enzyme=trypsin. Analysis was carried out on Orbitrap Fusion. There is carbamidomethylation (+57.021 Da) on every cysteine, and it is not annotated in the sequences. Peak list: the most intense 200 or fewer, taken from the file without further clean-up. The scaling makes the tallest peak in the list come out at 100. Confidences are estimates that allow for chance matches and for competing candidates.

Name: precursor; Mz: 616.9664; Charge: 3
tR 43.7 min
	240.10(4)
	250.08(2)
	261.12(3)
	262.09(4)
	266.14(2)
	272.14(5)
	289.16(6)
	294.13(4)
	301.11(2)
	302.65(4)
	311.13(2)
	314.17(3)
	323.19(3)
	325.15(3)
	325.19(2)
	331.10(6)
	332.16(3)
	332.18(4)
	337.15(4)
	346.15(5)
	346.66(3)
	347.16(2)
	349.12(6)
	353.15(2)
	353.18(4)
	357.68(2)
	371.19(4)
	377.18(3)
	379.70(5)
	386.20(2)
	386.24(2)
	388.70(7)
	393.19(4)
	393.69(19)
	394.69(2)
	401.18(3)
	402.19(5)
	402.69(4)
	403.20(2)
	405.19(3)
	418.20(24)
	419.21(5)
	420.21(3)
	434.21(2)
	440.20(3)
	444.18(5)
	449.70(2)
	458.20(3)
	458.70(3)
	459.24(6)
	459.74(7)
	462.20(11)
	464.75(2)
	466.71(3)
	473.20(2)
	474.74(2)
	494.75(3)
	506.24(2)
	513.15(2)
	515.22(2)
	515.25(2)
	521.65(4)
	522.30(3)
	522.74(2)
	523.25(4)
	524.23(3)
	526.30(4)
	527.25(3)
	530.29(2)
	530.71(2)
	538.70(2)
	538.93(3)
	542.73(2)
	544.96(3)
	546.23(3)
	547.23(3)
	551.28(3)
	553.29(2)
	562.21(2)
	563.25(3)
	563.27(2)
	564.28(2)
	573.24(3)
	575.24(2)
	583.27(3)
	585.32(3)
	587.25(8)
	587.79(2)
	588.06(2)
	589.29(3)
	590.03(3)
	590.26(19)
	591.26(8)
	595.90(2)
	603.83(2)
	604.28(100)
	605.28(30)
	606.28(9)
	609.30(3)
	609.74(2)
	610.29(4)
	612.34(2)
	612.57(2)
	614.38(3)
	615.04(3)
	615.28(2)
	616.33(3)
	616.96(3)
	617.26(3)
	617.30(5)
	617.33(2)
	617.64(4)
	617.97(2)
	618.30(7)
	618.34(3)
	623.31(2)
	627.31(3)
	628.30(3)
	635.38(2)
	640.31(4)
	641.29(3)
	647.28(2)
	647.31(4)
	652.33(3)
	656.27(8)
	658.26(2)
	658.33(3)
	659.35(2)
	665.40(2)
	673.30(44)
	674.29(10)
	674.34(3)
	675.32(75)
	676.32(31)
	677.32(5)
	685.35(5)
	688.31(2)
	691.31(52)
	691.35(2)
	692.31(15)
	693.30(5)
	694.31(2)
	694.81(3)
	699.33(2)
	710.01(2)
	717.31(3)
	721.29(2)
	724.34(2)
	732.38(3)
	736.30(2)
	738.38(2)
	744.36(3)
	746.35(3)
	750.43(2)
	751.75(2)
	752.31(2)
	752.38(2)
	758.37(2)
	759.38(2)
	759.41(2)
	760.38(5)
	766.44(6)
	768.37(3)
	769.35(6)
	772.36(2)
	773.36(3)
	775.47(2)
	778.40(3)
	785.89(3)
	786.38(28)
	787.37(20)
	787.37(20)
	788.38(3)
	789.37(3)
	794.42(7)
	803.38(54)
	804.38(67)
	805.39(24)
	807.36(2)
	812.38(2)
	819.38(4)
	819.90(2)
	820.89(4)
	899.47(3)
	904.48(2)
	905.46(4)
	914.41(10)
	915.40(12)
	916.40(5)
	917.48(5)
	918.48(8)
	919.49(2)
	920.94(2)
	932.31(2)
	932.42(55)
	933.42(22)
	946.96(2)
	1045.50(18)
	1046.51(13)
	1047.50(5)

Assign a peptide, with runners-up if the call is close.
M[Oxidation]NSLQTIIEQAWENR (99%)

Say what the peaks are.
262.09 = b2; 272.14 = y2-NH3; 289.16 = y2; 294.13 = y4-NH3++; 302.65 = y4++; 331.10 = b3-H2O; 349.12 = b3; 353.18 = int. IEQ-H2O; 371.19 = int. IEQ; 393.19 = y6-H2O++; 401.18 = y3-NH3; 402.19 = y6++; 418.20 = y3; 419.21 = y3 M+1; 434.21 = a4; 444.18 = b4-H2O; 458.20 = y7-NH3++; 462.20 = b4; 466.71 = y7++; 515.22 = int. EQAW; 523.25 = y8++; 573.24 = b5-NH3; 587.25 = y4-NH3; 590.26 = b5; 591.26 = b5 M+1; 604.28 = y4; 605.28 = y4 M+1; 627.31 = b6-CH4SO; 673.30 = b6-H2O; 674.29 = b6-NH3; 675.32 = y5; 676.32 = y5 M+1; 677.32 = y5 M+2; 685.35 = y11-H2O++; 691.31 = b6; 692.31 = b6 M+1; 785.89 = y13-NH3++; 786.38 = b7-H2O; 787.37 = b7-NH3; 788.38 = b7-NH3 M+1; 794.42 = y13++; 803.38 = y6; 804.38 = b7; 805.39 = b7 M+1; 899.47 = b8-H2O; 914.41 = y7-H2O; 915.40 = y7-NH3; 916.40 = y7-NH3 M+1; 917.48 = b8; 932.42 = y7; 933.42 = y7 M+1; 1045.50 = y8; 1046.51 = y8 M+1; 1047.50 = y8 M+2